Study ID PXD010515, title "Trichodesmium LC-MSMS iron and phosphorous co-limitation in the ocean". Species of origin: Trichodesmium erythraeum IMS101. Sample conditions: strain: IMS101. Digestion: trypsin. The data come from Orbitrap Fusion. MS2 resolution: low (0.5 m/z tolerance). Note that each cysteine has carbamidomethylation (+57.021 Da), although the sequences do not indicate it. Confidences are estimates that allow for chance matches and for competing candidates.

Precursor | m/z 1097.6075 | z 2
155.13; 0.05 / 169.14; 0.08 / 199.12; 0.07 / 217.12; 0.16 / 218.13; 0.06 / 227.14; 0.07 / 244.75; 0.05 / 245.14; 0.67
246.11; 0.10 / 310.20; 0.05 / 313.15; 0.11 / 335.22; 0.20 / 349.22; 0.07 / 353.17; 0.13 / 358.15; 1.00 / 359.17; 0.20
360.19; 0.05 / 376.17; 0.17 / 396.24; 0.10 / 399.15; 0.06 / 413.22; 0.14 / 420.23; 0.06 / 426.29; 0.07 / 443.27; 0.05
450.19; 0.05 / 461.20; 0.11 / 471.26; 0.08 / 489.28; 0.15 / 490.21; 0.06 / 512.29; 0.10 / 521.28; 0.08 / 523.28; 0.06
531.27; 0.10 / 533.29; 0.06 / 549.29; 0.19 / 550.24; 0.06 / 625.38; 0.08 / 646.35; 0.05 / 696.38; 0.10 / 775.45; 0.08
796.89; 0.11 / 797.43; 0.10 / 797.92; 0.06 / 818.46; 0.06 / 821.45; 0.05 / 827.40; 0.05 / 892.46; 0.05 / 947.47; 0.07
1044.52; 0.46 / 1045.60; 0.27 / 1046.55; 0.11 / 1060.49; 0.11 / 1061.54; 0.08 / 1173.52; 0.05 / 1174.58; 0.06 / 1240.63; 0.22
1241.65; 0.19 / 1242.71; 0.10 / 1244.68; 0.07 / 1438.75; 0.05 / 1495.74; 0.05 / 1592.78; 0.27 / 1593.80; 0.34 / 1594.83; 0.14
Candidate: LMLMIPGPTPVPETALLAMAK
Confidence: 0.99
Theoretical neutral mass: 2193.1975 Da | Mass error: +1.3 ppm | Cleavages seen: 15 of 20 | Protein: Serine--glyoxylate transaminase (Tery_3167, Q10ZM9) | Protein positions: 5-25 | Organism: Trichodesmium erythraeum | Measured neutral mass: 2193.200 Da
Annotation: 358.15 b3, 245.14 b2, 1044.52 y10, 1045.60 y10+i, 1592.78 y16, 1240.63 y12, 359.17 b3+i, 1241.65 y12+i, 217.12 a2, 489.28 b4, 461.20 a4, 796.89 y16²⁺, 471.26 b4-H2O, 227.14 b2-H2O, 349.22 y3, 947.47 y9, 818.46 y8, 420.23 y4, 218.13 y2, 533.29 y5, 523.28 y10²⁺, 490.21 b4+i, 1438.75 y14, 1495.74 y15, 646.35 y6